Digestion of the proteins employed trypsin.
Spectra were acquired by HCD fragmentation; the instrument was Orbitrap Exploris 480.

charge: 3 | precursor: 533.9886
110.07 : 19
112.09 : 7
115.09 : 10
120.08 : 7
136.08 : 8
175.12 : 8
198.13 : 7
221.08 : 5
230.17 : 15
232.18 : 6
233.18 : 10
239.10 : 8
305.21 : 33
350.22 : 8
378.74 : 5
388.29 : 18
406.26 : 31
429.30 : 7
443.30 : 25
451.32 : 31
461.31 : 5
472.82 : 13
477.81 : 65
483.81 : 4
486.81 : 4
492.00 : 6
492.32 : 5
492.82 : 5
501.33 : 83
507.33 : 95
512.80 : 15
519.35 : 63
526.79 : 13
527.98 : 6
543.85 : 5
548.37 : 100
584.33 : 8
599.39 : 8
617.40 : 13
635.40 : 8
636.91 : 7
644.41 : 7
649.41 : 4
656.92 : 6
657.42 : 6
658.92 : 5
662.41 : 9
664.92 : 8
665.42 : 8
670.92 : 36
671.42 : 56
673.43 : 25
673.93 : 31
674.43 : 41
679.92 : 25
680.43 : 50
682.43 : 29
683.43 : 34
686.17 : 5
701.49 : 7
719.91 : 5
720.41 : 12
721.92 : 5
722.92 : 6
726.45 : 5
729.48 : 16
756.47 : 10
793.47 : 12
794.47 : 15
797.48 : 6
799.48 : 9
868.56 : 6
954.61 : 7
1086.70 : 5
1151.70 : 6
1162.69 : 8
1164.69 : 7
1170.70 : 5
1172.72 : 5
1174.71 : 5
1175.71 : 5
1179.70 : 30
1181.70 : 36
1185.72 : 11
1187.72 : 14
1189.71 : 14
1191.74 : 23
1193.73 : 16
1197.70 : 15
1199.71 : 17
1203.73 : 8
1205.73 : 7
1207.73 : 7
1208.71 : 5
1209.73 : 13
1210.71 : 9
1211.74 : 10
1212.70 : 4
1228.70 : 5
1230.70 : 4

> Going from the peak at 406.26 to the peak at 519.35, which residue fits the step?
The spacing of 113.09 matches leucine or isoleucine (L/I), whose residue mass is 113.08.

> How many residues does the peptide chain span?
The peptide has 8 residues.

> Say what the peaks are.
451.32: y1
548.37: y2
406.26: b1
519.35: b2
729.48: b4
443.30: b5²⁺
526.79: b6²⁺
617.40: y3-H3PO4
492.32: y6-H3PO4²⁺
868.56: b5-NH3
954.61: b6-H3PO4
477.81: b6-H3PO4²⁺
701.49: a4
501.33: precursor-H3PO4³⁺
527.98: precursor-H2O³⁺
112.09: Imm-R-NH3
305.21: tag ion

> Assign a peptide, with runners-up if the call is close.
[TMTpro]-TLPIRS[Phospho]PK[TMTpro]
Certainty: 0.99

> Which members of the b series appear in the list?
b1, b2, b4, b5 and b6.

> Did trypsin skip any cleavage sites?
The number of missed sites is 1: after R5.